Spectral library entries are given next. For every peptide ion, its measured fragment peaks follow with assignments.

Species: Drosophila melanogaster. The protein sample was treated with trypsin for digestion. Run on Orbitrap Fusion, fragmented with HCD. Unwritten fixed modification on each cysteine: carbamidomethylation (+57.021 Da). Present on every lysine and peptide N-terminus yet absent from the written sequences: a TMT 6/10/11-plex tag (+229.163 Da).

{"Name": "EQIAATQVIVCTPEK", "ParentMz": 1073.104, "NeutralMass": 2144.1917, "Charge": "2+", "mz_array": [110.071,163.828,170.672,212.903,216.659,227.960,229.711,230.170,297.961,309.434,329.181,331.218,343.138,359.212,376.275,459.278,487.271,505.319,572.361,600.355,602.371,643.507,671.392,703.416,742.429,783.185,843.477,849.456,863.450,953.526,962.519,971.536,997.611,1070.604,1075.602,1148.628,1174.668,1183.685,1273.272,1282.755,1289.931,1380.611,1403.786,1432.039,1526.543,1545.852,1779.449], "intensity_array": [10,8,8,9,8,26,7,76,8,8,10,14,8,45,56,18,68,12,21,54,100,7,66,35,54,7,28,9,46,14,36,41,8,73,50,10,10,27,8,16,10,8,12,9,8,14,8], "assignment": ["","","","","","","","whole tag","","","internal TQV","a1","","b1","y1","a2","b2","y2","a3","b3","y3","","b4","y4","b5","","b6","","y5","b7-H2O","y6","b7","","b8","y7","","y8","b9","","b10","","","y10","","","y12",""]}
Certainty: 0.99

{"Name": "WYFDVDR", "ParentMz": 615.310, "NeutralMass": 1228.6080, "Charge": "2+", "mz_array": [112.087,113.071,115.086,116.070,120.081,136.075,157.108,158.056,158.092,159.091,173.149,175.119,176.159,186.152,187.107,188.159,212.103,215.102,227.964,229.096,230.113,230.128,230.169,234.136,255.108,258.123,261.133,262.130,263.102,273.119,276.162,283.144,290.145,311.138,322.154,372.186,388.254,389.214,416.249,421.186,426.165,487.214,497.239,504.241,547.275,551.317,579.312,634.282,646.341,651.309,698.385,726.380,769.422,797.347,814.371,841.407,885.416,940.476,1000.449,1054.462,1055.504,1057.472,1071.487,1074.497], "intensity_array": [9,2,3,11,14,11,3,5,17,4,3,100,5,4,4,7,3,5,2,2,2,3,53,2,4,6,2,2,6,17,3,6,5,4,3,4,13,46,23,2,12,3,2,3,3,6,24,2,2,7,3,10,3,3,13,51,2,3,8,5,7,4,30,13], "assignment": ["immonium R-NH3","","","","immonium F","immonium Y","y1-H2O","","y1-NH3","immonium W","","y1","","","internal DV-CO","","","internal DV","","","","","whole tag","","","","","","internal FD","y2-NH3","","internal YF-CO","y2","internal YF","","y3-NH3","a1","y3","b1","","internal YFD","y4-NH3","","y4","","a2","b2","y5-NH3","","y5","a3","b3","","y6-NH3","y6","b4","","b5","","","b6","","",""]}
Certainty: 0.99